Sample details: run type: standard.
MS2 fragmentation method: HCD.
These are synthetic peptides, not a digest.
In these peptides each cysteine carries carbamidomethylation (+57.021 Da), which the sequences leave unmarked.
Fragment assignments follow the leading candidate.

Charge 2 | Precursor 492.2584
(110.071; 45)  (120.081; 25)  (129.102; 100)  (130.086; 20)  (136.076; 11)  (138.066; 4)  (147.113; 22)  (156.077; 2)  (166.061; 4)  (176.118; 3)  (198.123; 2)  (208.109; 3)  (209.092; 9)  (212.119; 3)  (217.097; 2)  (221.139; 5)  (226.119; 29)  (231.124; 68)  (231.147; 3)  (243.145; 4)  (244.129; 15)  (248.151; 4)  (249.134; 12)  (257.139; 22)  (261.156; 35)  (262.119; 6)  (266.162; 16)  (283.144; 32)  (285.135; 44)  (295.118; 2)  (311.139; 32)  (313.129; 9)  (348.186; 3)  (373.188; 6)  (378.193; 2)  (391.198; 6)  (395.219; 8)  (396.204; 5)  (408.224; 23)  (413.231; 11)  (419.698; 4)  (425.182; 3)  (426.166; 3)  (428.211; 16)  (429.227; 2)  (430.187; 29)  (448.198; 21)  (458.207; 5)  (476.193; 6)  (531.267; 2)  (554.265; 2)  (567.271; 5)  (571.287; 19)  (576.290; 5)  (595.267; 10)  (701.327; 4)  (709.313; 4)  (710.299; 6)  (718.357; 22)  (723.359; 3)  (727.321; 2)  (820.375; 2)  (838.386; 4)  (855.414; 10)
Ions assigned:
y1-H2O 129.102
Imm-H 110.071
HF internal 285.135
y2 261.156
FY-CO internal 283.144
FY internal 311.139
Imm-F 120.081
y3 408.224
HF-CO internal 257.139
y5 718.357
y1 147.113
HFY internal 448.198
y1-NH3 130.086
y4 571.287
y6++ 428.211
b2 266.162
y2-NH3 244.129
b2-NH3 249.134
Imm-Y 136.076
b3 413.231
y6 855.414
HFYF internal 595.267
b3-H2O 395.219
y3-NH3 391.198
FN internal 262.119
b4 576.290
b3-NH3 396.204
FYF internal 458.207
b2-H2O 248.151
y2-H2O 243.145
y6-NH3 838.386
y6-NH3++ 419.698
y5-NH3 701.327
YFN internal 425.182
b5 723.359
y4-NH3 554.265
b6-NH3 820.375
Leading candidate: KHFYFNK (prob. 99%)
Calculated monoisotopic mass: 982.5025 Da; Order not shown by the fragments: none